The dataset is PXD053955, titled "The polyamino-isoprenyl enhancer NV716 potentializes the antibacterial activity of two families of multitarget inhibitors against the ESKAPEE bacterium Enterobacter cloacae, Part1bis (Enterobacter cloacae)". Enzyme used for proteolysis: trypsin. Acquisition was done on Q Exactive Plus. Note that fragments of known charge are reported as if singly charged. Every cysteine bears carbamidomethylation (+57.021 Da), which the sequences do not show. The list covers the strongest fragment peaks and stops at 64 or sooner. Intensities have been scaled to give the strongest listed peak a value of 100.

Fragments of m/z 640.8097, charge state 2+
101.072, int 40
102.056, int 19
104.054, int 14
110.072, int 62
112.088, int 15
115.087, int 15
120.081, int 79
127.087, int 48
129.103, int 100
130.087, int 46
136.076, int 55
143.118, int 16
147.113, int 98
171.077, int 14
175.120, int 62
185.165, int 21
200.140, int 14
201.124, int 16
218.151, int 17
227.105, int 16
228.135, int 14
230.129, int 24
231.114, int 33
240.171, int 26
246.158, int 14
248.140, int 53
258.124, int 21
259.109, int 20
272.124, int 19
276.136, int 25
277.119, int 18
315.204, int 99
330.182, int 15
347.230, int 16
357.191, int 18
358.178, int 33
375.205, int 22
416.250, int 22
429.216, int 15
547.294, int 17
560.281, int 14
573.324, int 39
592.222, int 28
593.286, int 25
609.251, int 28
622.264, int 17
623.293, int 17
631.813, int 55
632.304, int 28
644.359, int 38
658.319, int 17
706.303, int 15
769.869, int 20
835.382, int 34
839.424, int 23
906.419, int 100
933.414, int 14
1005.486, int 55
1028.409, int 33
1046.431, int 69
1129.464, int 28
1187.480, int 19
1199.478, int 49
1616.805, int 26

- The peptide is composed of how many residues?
  Peptide length = 11 residues.

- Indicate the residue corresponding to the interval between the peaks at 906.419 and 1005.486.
  The residue matching the gap of 99.067 is valine (V), residue mass 99.068.

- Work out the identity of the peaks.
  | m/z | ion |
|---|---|
| 129.10 | y1-H2O |
| 906.42 | y8 |
| 315.20 | y3 |
| 147.11 | y1 |
| 120.08 | immonium F |
| 1005.49 | y9 |
| 631.81 | p-H2O²⁺ |
| 248.14 | a2 |
| 130.09 | y1-NH3 |
| 101.07 | a1 |
| 835.38 | y7 |
| 358.18 | b3-NH3 |
| 632.30 | p-NH3²⁺ |
| 276.14 | b2 |
| 416.25 | y4 |
| 375.21 | b3 |
| 258.12 | b2-H2O |
| 259.11 | b2-NH3 |
| 357.19 | b3-H2O |
| 547.29 | y5 |
| 218.15 | y2 |
| 658.32 | y6-NH3 |
| 201.12 | y2-NH3 |
| 429.22 | b4-NH3 |
| 104.05 | immonium M |
| 200.14 | y2-H2O |

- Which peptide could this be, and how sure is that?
  QFVACQMTPAK
Match confidence: 99%
Competing matches: none in contention

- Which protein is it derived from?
  DNA topoisomerase 1 (topA, A0ABD0BXG8), residues 397 to 407.

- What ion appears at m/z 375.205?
  m/z 375.205 is labelled b3, which refers to the first 3 residues (QFV), charge 1+.

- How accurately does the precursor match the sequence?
  Calculated m/z 640.8099 implies an error of -0.4 ppm.